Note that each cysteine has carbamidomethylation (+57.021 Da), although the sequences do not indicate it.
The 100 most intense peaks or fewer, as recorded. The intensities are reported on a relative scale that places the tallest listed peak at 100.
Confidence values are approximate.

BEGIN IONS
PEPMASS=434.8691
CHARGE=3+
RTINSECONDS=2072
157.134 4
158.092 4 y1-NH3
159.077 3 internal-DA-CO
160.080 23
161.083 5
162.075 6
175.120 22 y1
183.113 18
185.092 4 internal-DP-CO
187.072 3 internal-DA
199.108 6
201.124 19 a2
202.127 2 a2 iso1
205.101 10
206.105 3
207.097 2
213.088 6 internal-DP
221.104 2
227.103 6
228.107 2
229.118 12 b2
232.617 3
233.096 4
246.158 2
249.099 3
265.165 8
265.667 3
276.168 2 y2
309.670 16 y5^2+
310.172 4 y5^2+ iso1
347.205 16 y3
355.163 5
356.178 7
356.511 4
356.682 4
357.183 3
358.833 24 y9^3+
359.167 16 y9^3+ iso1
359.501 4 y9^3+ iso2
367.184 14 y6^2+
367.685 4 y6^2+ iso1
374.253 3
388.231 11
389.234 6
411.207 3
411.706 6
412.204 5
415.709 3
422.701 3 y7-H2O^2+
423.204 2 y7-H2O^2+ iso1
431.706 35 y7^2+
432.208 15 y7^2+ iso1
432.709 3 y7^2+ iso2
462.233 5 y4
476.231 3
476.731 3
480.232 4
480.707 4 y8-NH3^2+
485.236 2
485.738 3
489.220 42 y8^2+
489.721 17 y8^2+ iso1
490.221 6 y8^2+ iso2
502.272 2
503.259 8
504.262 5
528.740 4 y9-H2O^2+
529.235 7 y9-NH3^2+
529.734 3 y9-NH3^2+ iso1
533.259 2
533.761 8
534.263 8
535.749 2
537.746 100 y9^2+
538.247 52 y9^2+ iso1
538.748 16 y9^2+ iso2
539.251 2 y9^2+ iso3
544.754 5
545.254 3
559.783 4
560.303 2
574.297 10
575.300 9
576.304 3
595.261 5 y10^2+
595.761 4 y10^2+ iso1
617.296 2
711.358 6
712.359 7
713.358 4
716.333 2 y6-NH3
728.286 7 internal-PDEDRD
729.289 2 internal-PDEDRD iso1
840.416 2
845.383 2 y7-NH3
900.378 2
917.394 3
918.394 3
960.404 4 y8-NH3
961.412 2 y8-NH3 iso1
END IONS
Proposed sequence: LDPDEDRDATR (high)
Mods: none
Precursor mass error: +0.5 ppm
Explained intensity: 65%
Backbone bonds with an ion: 10 of 10
Species: Ruegeria pomeroyi

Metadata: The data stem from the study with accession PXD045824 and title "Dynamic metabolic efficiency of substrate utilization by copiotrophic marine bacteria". Organisms in this study: Alteromonas macleodii and Ruegeria pomeroyi DSS-3. Sample details: strain: DSS-3; material: cells; medium: acetate. Enzyme used for proteolysis: trypsin. For these measurements the instrument was Orbitrap Fusion.